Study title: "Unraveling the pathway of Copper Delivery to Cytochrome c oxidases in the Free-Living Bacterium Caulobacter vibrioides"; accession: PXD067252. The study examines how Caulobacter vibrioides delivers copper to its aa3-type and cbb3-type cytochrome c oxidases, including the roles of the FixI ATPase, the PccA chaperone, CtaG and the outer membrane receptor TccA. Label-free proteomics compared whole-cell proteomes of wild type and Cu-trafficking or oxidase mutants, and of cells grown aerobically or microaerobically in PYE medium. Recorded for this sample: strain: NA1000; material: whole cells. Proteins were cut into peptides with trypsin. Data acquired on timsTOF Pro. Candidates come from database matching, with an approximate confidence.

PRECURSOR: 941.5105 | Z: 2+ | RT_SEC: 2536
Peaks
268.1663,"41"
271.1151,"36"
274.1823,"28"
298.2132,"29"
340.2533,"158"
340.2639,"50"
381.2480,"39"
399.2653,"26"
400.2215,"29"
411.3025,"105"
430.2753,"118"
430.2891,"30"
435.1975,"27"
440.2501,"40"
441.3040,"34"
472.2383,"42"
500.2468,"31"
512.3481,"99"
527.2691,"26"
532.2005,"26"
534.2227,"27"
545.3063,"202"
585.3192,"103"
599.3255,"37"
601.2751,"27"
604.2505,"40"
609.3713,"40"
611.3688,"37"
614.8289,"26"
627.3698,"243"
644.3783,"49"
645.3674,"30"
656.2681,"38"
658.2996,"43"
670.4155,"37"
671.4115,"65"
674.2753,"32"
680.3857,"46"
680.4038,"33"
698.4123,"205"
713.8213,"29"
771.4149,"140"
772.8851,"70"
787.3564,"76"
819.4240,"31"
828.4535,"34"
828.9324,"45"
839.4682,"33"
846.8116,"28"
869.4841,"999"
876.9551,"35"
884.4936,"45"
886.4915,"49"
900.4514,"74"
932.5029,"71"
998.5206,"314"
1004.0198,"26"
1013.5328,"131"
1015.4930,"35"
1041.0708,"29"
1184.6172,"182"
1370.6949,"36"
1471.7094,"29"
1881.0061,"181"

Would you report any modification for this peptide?
Yes. Present: deamidation on N13.

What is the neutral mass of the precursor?
The m/z less the proton mass (1.00728), all multiplied by 2, is 1881.006 Da.

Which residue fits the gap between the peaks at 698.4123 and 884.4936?
The gap equals 186.0813 and corresponds to tryptophan (W), which has a residue mass of 186.0793.

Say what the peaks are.
274.1823 = y2, 298.2132 = int LLA, 340.2639 = b3, 399.2653 = int LLAT, 411.3025 = b4, 430.2753 = y4, 512.3481 = b5, 545.3063 = y5, 609.3713 = b6-18, 627.3698 = b6, 644.3783 = y6, 670.4155 = a7, 680.4038 = b7-18, 698.4123 = b7, 819.4240 = y15-18^2, 869.4841 = y8, 884.4936 = b8, 932.5029 = p-18^2, 998.5206 = y9, 1013.5328 = b9, 1184.6172 = y10, 1370.6949 = y12, 1471.7094 = y13

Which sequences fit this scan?
ILLATDAWEPQVN[Deamidated]GVVR [99%]

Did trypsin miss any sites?
None.

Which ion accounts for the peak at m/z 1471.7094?
Identity of m/z 1471.7094: y13 - the last 13 residues (TDAWEPQVNGVVR), charge 1+.